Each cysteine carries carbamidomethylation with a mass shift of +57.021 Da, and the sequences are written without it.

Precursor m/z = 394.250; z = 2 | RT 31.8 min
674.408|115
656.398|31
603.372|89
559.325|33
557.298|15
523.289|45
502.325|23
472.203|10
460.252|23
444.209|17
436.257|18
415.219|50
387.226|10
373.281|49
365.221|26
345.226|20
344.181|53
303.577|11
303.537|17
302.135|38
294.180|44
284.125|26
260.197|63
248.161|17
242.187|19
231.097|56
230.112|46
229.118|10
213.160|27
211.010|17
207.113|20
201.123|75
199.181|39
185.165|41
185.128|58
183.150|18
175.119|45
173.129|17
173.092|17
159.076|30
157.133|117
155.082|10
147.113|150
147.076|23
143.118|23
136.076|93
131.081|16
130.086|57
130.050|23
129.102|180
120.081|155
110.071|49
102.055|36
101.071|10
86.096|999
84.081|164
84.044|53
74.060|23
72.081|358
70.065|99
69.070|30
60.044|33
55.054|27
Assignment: IATELLK, probability 99%
PTMs: none
Chemical formula: C36H66N8O11
Calculated mass: 786.4851 Da
Intensity explained: 60%
Taxon: Homo sapiens
Explained peaks: y(1) +K (147.113); y(2) +L (260.197); y(3) +L (373.281); y(4) +E (502.325); y(5) +T (603.372); y(6) +A (674.408); b(2) +IA (185.128); b(4) +TE (415.219); y(1)-H2O (129.102); y(1)-NH3 (130.086); y(2)-H2O (242.187); y(6)-H2O (656.398); a(2) (157.133); a(4) (387.226); int AT-H2O (155.082); int AT (173.092); int TE (231.097); int ATE-H2O (284.125); int ATE (302.135); int TEL (344.181); imm(T) (74.060); imm(E-H2O) (84.044); imm(K-NH3) (84.081); imm(L/I) (86.096); imm(E) (102.055)

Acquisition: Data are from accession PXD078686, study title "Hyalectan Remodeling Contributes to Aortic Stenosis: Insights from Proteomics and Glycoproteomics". The sample was prepared from Homo sapiens. Conditions of this sample: material: aortic valve leaflet; extract: 4 M guanidine hydrochloride extract (core matrisome), deglycosylated. Proteolysis: trypsin. The peptide ions were fragmented by HCD; the mass spectrometer was Q Exactive HF.